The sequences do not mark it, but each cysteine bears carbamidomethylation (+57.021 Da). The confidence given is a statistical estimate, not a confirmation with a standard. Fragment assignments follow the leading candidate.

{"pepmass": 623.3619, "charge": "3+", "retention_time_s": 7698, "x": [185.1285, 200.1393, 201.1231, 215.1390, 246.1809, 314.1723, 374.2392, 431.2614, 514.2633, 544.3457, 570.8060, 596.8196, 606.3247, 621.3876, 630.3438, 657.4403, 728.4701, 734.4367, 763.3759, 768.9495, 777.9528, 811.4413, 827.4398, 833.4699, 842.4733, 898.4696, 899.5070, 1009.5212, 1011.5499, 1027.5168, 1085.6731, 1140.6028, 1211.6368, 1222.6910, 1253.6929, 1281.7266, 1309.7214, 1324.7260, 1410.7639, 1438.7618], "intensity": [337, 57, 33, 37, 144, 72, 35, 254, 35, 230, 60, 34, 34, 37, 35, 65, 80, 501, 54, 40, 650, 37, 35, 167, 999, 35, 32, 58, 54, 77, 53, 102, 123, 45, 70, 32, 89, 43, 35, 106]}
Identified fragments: {"y2": 246.1809, "y4": 374.2392, "y5": 431.2614, "y6": 544.3457, "y8": 728.4701, "y11": 1085.6731, "y12++": 621.3876, "y14++": 734.4367, "y15++": 777.9528, "y16++": 842.4733, "b2": 185.1285, "b3": 314.1723, "b9": 1027.5168, "b9++": 514.2633, "b10": 1140.6028, "b10++": 570.8060, "b11": 1211.6368, "b11++": 606.3247, "b12": 1324.7260, "y15-H2O++": 768.9495, "y16-H2O++": 833.4699, "AK internal": 200.1393}
Candidate: ALESPERPFLAILGGAKV
Confidence: 99%
Modified residues: none
Molecular formula: C86H142N22O24
Calculated mass: 1867.0567 Da
Matched intensity: 82%
Cleavages seen: 12 of 17
Taxon: Homo sapiens

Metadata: The sample material stems from Homo sapiens. Fragmentation used: HCD.